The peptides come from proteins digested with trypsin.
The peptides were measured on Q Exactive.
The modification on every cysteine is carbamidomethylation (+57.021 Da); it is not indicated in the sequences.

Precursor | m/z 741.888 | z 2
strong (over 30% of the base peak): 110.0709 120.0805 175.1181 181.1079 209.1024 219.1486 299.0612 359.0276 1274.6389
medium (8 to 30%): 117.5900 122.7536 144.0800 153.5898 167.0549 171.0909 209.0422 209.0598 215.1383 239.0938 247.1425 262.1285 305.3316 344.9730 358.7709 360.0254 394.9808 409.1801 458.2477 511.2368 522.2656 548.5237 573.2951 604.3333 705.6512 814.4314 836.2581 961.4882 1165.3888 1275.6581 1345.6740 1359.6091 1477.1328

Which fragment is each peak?
immonium H = 110.07; immonium F = 120.08; y1 = 175.12; a2 = 181.11; b2 = 209.10; b3-H2O = 262.13; b4 = 409.18; b5 = 522.27; y5 = 573.30; y7 = 814.43

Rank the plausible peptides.
HAAELFQLAPTER, 99%

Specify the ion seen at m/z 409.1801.
You are looking at b4 at m/z 409.1801, which corresponds to the first 4 residues (HAAE), charge 1+.

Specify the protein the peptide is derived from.
HIT domain-containing protein (NITMOv2_0795, A0A0K2G8G5), residues 54 to 66.

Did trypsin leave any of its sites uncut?
Missed sites: 0.

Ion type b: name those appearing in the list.
b2, b4 and b5.